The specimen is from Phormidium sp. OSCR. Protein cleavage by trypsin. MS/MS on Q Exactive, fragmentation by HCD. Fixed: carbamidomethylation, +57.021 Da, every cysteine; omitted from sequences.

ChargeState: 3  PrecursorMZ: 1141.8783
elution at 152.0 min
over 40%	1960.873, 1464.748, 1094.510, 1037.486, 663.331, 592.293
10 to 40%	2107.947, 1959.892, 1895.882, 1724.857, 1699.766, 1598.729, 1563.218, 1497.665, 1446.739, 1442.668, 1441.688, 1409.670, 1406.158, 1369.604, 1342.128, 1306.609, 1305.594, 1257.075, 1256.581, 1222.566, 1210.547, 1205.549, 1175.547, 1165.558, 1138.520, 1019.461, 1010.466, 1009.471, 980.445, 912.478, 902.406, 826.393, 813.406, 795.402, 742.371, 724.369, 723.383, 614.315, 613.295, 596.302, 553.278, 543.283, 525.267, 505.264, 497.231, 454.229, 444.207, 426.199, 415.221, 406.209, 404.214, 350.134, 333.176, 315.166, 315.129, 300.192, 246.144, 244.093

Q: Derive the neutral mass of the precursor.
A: With 1.00728 as the proton mass, (m/z − 1.00728) × 3 = 3422.613 Da.

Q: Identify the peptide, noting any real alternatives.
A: SLVDGAAQAVYNKFPYTTQM(+15.99)QGPNYASTAEGK
Reliability: 99%

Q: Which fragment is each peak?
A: internal-DGA at 244.093, b3 at 300.192, internal-DGAA at 315.129, y3-H2O at 315.166, y3 at 333.176, y4 at 404.214, internal-YNK at 406.209, b4 at 415.221, b5-H2O at 454.229, y5 at 505.264, b6-H2O at 525.267, b6 at 543.283, internal-YNKF at 553.278, y6 at 592.293, b7-H2O at 596.302, b7 at 614.315, y7 at 663.331, b8-H2O at 724.369, b8 at 742.371, b9-H2O at 795.402, b9 at 813.406, y8 at 826.393, b10 at 912.478, y18++ at 980.445, y10 at 1037.486, y11 at 1094.510, b21++ at 1165.558, y12-NH3 at 1205.549, y12 at 1222.566, y22++ at 1256.581, y22++ isotope at 1257.075, y13 at 1369.604, b14-H2O at 1446.739, b14 at 1464.748, y14 at 1497.665, y15 at 1598.729, y16 at 1699.766, b16 at 1724.857, y18-CH4SO at 1895.882, y18 at 1959.892

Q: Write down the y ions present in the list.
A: y3, y4, y5, y6, y7, y8, y10, y11, y12, y13, y14, y15, y16, y18 and y22.